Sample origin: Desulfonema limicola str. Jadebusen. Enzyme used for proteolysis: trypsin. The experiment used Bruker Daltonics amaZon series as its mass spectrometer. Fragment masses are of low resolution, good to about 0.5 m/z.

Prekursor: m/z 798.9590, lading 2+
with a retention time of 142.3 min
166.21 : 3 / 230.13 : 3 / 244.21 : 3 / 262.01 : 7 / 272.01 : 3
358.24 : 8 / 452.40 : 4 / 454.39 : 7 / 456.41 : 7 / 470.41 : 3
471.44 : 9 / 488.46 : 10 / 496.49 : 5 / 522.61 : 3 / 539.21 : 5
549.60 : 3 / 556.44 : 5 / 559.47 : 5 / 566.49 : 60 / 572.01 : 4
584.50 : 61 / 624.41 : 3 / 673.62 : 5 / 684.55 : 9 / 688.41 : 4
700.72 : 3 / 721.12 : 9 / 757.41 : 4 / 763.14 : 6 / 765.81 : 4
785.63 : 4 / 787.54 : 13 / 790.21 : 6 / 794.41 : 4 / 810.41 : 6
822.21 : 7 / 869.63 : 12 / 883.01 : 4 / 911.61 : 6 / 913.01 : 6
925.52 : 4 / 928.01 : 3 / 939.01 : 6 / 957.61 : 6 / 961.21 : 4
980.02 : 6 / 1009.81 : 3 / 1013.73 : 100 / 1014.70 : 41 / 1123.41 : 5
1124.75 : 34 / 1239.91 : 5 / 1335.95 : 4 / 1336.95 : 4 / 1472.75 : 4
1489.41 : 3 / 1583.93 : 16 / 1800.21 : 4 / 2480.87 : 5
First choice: TGAQLLPEDLALLSR
How sure: firm
Calculated monoisotopic mass: 1595.8883 Da; Bond coverage: 9 of 14; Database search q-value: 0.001; Order taken from the database: T1-A3, P7-E8, S14-R15
Marked peaks:
- b3, 230.13
- y2-H2O, 244.21
- y2, 262.01
- b4, 358.24
- b5-NH3, 454.39
- y4-H2O, 470.41
- b5, 471.44
- y4, 488.46
- a6, 556.44
- y5, 559.47
- b6-H2O, 566.49
- b6, 584.50
- y12++, 684.55
- y7, 787.54
- prec-H2O++, 790.21
- b8, 810.41
- b9, 925.52
- y9, 1013.73
- y9 iso1, 1014.70
- y11, 1239.91
- b13, 1335.95
- b13 iso1, 1336.95